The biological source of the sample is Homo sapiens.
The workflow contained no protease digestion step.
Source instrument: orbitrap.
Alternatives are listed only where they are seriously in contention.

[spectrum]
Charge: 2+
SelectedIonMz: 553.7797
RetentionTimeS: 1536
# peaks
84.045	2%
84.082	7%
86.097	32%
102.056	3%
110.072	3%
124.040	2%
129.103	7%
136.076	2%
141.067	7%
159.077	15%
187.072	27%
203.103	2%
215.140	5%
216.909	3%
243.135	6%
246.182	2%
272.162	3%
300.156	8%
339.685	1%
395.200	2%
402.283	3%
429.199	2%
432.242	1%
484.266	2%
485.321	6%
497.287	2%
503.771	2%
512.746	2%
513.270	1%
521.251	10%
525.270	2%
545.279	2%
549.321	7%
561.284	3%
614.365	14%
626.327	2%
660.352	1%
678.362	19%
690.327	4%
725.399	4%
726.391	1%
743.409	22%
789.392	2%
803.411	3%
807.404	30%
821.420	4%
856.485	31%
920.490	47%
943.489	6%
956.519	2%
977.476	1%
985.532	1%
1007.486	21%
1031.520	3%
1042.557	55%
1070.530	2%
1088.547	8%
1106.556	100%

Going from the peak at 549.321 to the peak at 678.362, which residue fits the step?
Gap of 129.041 observed, consistent with residue mass 129.043 for glutamate (E).

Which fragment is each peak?
246.18 = y2+ | 402.28 = y3+ | 549.32 = y4+ | 678.36 = y5+ | 339.69 = y5++ | 807.40 = y6+ | 920.49 = y7+ | 525.27 = y8++ | 187.07 = b2+ | 300.16 = b3+ | 429.20 = b4+ | 485.32 = y4-CH4SO+ | 614.37 = y5-CH4SO+ | 660.35 = y5-H2O+ | 743.41 = y6-CH4SO+ | 789.39 = y6-H2O+ | 395.20 = y6-H2O++ | 856.49 = y7-CH4SO+ | 985.53 = y8-CH4SO+ | 1031.52 = y8-H2O+ | 159.08 = a2+ | 272.16 = a3+ | 1106.56 = prec+ | 432.24 = internal M[+15.9949]RK | 561.28 = internal EM[+15.9949]RK | 84.05 = immonium E-H2O | 84.08 = immonium K-NH3 | 86.10 = immonium L/I | 102.06 = immonium E

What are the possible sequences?
GELEEM[+15.9949]RKV 99%

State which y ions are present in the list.
y2, y3, y4, y5, y6, y7 and y8.

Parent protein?
Nesprin-3 (SYNE3, Q6ZMZ3), residues 300 to 308.

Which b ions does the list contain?
b2, b3 and b4.